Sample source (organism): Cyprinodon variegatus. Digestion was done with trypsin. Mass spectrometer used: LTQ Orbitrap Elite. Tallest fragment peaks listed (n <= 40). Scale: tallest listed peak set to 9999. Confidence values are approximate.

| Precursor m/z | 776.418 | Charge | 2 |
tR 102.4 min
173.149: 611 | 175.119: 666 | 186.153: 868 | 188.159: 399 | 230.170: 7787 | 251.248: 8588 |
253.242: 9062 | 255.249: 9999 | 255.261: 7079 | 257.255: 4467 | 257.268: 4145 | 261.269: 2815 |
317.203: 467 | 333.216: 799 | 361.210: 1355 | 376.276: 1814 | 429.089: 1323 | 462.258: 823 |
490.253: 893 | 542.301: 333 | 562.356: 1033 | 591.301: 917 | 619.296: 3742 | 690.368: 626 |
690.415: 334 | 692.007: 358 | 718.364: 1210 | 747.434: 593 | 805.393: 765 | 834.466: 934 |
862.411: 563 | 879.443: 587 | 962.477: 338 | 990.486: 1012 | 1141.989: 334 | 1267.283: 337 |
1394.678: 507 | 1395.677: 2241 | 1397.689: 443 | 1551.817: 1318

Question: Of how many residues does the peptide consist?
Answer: 9 amino acid residues.

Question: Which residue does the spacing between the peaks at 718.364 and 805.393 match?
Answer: The difference is 87.029, which corresponds to serine (S), residue mass 87.032.

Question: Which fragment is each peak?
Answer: 230.170 intact tag, 333.216 a1, 361.210 b1, 376.276 y1, 462.258 a2, 490.253 b2, 562.356 y2, 591.301 a3, 619.296 b3, 690.368 a4, 690.415 y3, 718.364 b4, 747.434 y4, 805.393 b5, 834.466 y5, 862.411 b6, 1551.817 parent

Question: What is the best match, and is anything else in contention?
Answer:
- (+229.16)-MEEVSGQWK(+229.16) (prob. 0.99)

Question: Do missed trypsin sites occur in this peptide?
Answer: Zero.

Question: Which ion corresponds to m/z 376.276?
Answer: m/z 376.276 corresponds to y1, i.e. the last residue (K), charge 1+.

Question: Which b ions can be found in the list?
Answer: b1, b2, b3, b4, b5 and b6.

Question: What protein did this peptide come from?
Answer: Spectrin alpha, non-erythrocytic 1 (A0A3Q2CL27), residues 393 to 401.